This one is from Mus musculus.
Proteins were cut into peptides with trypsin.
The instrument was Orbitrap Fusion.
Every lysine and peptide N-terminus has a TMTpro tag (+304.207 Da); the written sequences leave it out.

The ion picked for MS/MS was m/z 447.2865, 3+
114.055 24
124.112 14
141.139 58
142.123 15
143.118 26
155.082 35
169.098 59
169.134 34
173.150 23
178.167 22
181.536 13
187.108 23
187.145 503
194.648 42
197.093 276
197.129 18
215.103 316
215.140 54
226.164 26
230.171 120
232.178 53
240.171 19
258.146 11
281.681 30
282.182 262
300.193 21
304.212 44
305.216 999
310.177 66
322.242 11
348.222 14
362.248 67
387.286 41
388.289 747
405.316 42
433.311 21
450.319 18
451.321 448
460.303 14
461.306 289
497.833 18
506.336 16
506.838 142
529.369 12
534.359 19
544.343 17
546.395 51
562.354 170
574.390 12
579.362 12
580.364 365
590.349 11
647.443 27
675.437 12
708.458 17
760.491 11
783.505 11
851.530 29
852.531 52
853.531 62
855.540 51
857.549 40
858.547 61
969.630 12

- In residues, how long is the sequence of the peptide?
  Length: 7 residues.

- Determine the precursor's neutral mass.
  Neutral mass: 1338.838 Da; formula: (m/z − 1.00728) × 3.

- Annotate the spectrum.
  y1 451.321
y1++ 226.164
y2 580.364
b2 461.306
b3 562.354
b5 760.491
y2-H2O++ 281.681
b3-H2O 544.343
a2 433.311
a3 534.359
GTV internal 258.146
TVV-H2O internal 282.182
TVV internal 300.193
intact tag 305.216

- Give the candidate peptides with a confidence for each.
  VGTVVEK
Certainty: 85%

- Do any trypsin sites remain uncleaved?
  Missed cleavages: none.

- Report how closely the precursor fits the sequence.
  m/z calculated: 447.2862. Resulting error: +0.7 ppm.

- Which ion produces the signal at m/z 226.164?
  That peak, m/z 226.164, is y1++: the last residue (K), charge 2+.

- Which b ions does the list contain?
  b2, b3 and b5.